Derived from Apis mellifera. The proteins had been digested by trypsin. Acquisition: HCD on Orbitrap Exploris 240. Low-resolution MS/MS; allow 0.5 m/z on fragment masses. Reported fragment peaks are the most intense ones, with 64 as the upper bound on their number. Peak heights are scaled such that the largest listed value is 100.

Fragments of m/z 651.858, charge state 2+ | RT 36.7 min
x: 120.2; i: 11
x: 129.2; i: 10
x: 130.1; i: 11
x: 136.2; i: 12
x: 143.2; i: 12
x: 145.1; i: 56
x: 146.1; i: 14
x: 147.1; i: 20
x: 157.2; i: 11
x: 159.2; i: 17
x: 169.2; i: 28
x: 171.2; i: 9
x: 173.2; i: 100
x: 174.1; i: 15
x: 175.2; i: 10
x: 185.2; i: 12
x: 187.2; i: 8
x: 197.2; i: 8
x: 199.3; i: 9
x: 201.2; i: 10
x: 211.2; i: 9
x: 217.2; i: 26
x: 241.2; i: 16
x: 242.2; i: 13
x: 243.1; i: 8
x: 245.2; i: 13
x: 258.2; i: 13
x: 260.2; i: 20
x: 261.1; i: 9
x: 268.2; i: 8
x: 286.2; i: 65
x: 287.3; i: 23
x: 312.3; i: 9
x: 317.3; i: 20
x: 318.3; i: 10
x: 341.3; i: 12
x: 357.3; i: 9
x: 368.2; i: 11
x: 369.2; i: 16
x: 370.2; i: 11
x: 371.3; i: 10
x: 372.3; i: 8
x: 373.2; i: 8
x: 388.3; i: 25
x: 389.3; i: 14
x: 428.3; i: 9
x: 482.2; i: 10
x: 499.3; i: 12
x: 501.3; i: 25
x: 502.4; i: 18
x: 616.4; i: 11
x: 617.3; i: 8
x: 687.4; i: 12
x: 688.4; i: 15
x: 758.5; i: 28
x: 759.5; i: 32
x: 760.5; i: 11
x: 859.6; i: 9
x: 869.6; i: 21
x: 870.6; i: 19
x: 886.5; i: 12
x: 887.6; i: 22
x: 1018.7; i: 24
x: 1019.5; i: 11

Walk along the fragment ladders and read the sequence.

Precursor m/z = 651.858, charge = 2+, neutral mass = 1301.701 Da.

y series, C-terminal end first, starting from the mass of water plus a proton (19.018):
y1 147.1: +128.1 = K/Q
y2 260.2: +113.1 = L/I
y3 317.3: +57.1 = G
y4 388.3: +71.0 = A
y5 501.3: +113.0 = L/I
y6 616.4: +115.1 = D
y8 758.5: +142.1 = a mass that would fit A + A
y9 886.5: +128.0 = K/Q
What is left from the last y ion to MH+: 416.2 = a gap (residues unknown)

The b-ion series, read from the N-terminus, with a start of 1.007 (one proton):
b2 173.2: +172.2 = a gap that could be A + T, or D + G
b3 286.2: +113.0 = L/I

From b 286.2, y 886.5 and the neutral mass: 131.0 = M

So far the sequence reads <gap 172.2>LM(K/Q)<gap 142.1>DLAGL(K/Q), with masses in place of the unread parts. Each L may be isoleucine.

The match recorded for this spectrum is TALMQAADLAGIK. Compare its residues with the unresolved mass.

172.2 Da is TA, whose residues add up to 172.085.
142.1 Da is AA, whose residues add up to 142.074.
Whole peptide: calculated 1301.701 Da, measured 1301.701.

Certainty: high
Fragment annotation: {"y(1)-NH3": 130.1, "a(2)": 145.1, "y(1)": 147.1, "b(2)": 173.2, "a(3)": 258.2, "y(2)": 260.2, "b(3)-H2O": 268.2, "b(3)": 286.2, "y(3)": 317.3, "y(4)": 388.3, "y(5)": 501.3, "y(6)": 616.4, "y(7) or b(7)": 687.4, "y(8)": 758.5, "y(9)": 886.5}